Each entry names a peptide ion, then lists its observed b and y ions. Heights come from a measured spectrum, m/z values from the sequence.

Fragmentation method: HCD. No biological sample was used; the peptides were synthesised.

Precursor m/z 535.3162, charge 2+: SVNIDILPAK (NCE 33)
{315.203, 100%} [y3+], {656.398, 33%} [y6+], {187.108, 31%} [b2+], {883.525, 27%} [y8+], {301.151, 24%} [b3+], {428.287, 19%} [y4+],
{541.371, 10%} [y5+], {769.482, 10%} [y7+], {147.113, 9%} [y1+], {218.150, 6%} [y2+], {414.235, 2%} [b4+], {529.262, 2%} [b5+]

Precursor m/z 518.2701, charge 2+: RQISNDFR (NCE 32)
{322.187, 100%} [y2+], {714.353, 75%} [b6+], {175.119, 8%} [y1+], {879.432, 5%} [y7+], {751.373, 3%} [y6+], {861.421, 3%} [b7+],
{398.251, 2%} [b3+], {599.326, 2%} [b5+], {638.289, 2%} [y5+]

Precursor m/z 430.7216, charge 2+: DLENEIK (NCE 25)
{632.325, 100%} [y5+], {503.282, 21%} [y4+], {229.118, 19%} [b2+], {260.197, 9%} [y2+], {147.113, 8%} [y1+], {373.208, 5%} [y6++],
{358.161, 2%} [b3+], {389.239, 2%} [y3+], {601.246, 2%} [b5+], {745.409, 2%} [y6+]

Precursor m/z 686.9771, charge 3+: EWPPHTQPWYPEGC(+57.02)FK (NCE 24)
{737.329, 100%} [y6+], {872.401, 92%} [y14++], {369.168, 45%} [y6++], {900.392, 24%} [y7+], {592.266, 13%} [y9++], {316.129, 11%} [b2+],
{450.700, 10%} [y7++], {661.801, 5%} [b10++], {823.875, 5%} [y13++], {1183.524, 5%} [y9+], {511.233, 4%} [y4+], {775.348, 4%} [y12++],
{1322.595, 4%} [b10+], {640.276, 3%} [y5+], {876.400, 3%} [b7+], {580.270, 2%} [b9++], {147.113, 1%} [y1+], {1086.471, 1%} [y8+]

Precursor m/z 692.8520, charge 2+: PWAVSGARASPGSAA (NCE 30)
{1101.565, 100%} [y13+], {284.139, 91%} [b2+], {931.459, 88%} [y11+], {355.176, 82%} [b3+], {1030.528, 50%} [y12+], {402.198, 36%} [y5+],
{844.427, 29%} [y10+], {983.506, 28%} [b10+], {454.245, 22%} [b4+], {612.810, 15%} [b13++], {1287.644, 15%} [y14+], {648.328, 12%} [b14++],
{541.277, 7%} [b5+], {161.092, 5%} [y2+], {716.369, 5%} [y8+], {787.406, 5%} [y9+], {489.230, 4%} [y6+], {569.294, 4%} [b12++],
{825.437, 4%} [b8+], {896.474, 4%} [b9+], {1224.612, 4%} [b13+], {492.257, 3%} [b10++], {1137.580, 3%} [b12+], {248.124, 2%} [y3+],
{644.326, 2%} [y14++], {598.298, 1%} [b6+], {669.336, 1%} [b7+]

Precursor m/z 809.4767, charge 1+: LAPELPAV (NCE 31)
{286.176, 100%} [y3+], {411.224, 36%} [b4+], {524.308, 22%} [b5+], {399.260, 21%} [y4+], {282.181, 7%} [b3+], {692.398, 5%} [b7+],
{189.123, 4%} [y2+], {621.361, 3%} [b6+], {185.128, 2%} [b2+], {696.393, 1%} [y7+]

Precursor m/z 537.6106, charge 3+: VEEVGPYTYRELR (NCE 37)
{691.857, 100%} [y11++], {577.801, 98%} [y9++], {627.336, 70%} [y10++], {288.203, 61%} [y2+], {756.378, 61%} [y12++], {229.118, 55%} [b2+],
{175.119, 30%} [y1+], {549.291, 25%} [y8++], {358.161, 16%} [b3+], {500.764, 6%} [y7++], {417.246, 5%} [y3+], {1097.574, 4%} [y8+],
{1154.595, 3%} [y9+], {368.709, 2%} [y5++], {736.410, 1%} [y5+], {1000.521, 1%} [y7+]

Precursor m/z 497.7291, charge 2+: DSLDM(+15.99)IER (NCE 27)
{679.308, 100%} [y5+], {396.700, 31%} [y6++], {792.392, 31%} [y6+], {564.281, 25%} [y4+], {203.066, 23%} [b2+], {417.246, 19%} [y3+],
{304.162, 17%} [y2+], {175.119, 15%} [y1+], {340.158, 5%} [y5++], {440.216, 5%} [y7++], {431.177, 4%} [b4+], {316.150, 3%} [b3+],
{282.644, 2%} [y4++], {578.213, 2%} [b5+], {879.424, 1%} [y7+]

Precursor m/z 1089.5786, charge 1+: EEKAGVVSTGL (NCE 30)
{614.314, 100%} [b6+], {713.383, 85%} [b7+], {831.493, 57%} [y9+], {515.246, 53%} [b5+], {800.415, 45%} [b8+], {458.225, 30%} [b4+],
{901.463, 30%} [b9+]

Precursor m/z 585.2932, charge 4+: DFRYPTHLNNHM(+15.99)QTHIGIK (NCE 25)
{472.255, 100%} [y8++], {540.785, 100%} [y9++], {147.113, 67%} [y1+], {459.217, 67%} [b7++], {654.828, 67%} [y11++], {693.659, 67%} [b17+++],
{711.370, 67%} [y12++], {731.353, 67%} [b18+++], {514.902, 33%} [b12+++], {515.759, 33%} [b8++], {698.331, 33%} [b11++], {779.899, 33%} [y13++],
{780.367, 33%} [b6+]

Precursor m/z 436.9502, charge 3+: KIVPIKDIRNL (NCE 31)
{630.357, 100%} [y5+], {484.798, 80%} [y8++], {515.330, 80%} [y4+], {758.452, 57%} [y6+], {968.589, 27%} [y8+], {402.246, 20%} [y3+],
{534.332, 18%} [y9++], {341.255, 17%} [b3+], {379.730, 15%} [y6++], {871.536, 15%} [y7+], {438.307, 14%} [b4+], {132.102, 7%} [y1+],
{436.272, 7%} [y7++], {551.392, 5%} [b5+], {590.874, 4%} [y10++]